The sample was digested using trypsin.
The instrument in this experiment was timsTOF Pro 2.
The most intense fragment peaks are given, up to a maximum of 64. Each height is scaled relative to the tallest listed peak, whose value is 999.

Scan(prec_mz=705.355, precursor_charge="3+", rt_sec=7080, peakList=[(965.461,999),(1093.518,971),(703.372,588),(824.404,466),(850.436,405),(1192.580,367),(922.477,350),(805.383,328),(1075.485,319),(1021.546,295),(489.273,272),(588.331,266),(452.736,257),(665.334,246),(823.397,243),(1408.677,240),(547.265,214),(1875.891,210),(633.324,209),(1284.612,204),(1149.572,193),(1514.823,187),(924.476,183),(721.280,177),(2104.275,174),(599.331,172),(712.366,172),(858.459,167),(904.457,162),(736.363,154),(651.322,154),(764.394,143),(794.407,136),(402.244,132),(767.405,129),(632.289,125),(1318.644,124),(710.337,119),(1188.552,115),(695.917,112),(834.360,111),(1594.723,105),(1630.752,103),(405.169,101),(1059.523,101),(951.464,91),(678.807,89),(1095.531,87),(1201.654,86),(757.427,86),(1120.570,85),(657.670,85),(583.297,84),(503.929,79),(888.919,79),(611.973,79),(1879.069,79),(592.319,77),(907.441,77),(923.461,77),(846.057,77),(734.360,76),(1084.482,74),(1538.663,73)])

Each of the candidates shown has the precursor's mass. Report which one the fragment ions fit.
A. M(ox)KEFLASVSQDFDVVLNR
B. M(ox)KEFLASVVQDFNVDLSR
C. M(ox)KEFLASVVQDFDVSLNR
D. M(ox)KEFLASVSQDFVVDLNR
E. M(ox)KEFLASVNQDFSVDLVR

C (M(ox)KEFLASVVQDFDVSLNR). A count of matched b and y ions gives 6 for A, 11 for B, 13 for C, 6 for D and 5 for E.

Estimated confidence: almost certain, 99%
Fragment matches: 965.461 -> y(8); 1093.518 -> y(9); 703.372 -> y(6); 850.436 -> y(7); 1192.580 -> y(10); 922.477 -> b(8); 805.383 -> b(7)-H2O; 1021.546 -> b(9); 489.273 -> y(4); 452.736 -> b(8)-H2O++; 665.334 -> b(5); 823.397 -> b(7); 547.265 -> y(9)++; 1149.572 -> b(10); 904.457 -> b(8)-H2O; 736.363 -> b(6); 402.244 -> y(3)